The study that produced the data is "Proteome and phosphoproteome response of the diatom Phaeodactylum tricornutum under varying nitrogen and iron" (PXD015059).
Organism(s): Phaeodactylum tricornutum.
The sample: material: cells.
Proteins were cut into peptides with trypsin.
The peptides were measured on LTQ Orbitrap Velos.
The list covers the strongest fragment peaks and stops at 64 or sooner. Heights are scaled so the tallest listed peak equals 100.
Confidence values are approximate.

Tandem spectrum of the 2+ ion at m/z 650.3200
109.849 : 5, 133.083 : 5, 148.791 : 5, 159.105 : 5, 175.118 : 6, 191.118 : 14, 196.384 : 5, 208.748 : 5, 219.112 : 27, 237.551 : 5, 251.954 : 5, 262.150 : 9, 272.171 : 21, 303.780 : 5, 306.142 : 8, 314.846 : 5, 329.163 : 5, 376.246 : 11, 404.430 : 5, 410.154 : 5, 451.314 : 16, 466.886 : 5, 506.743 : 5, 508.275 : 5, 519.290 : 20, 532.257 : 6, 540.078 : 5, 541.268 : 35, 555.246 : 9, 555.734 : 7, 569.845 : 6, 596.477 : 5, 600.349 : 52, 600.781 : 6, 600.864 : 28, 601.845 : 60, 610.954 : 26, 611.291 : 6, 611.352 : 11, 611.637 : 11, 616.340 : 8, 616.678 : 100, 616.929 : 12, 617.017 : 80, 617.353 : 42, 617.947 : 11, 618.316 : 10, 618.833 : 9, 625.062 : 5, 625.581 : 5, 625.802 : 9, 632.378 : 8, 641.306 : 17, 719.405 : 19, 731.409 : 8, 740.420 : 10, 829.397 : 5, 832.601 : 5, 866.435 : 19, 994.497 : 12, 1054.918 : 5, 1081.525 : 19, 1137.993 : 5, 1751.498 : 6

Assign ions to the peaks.
175.118 = y1, 262.150 = y2, 519.290 = y5, 632.378 = y6, 719.405 = y7, 866.435 = y8, 994.497 = y10, 1081.525 = y11, 541.268 = y11++, 219.112 = b2, 306.142 = b3, 532.257 = y11-H2O++, 191.118 = a2, 618.316 = prec-CH4SO++, 641.306 = prec-H2O++

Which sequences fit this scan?
FASGAM[Oxidation]SLGSISR (confidence 99%)

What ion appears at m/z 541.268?
At m/z 541.268 the ion is y11++, which denotes the last 11 residues (SGAMSLGSISR), charge 2+.

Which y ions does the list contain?
y1, y2, y5, y6, y7, y8, y10 and y11.

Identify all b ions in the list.
b2 and b3.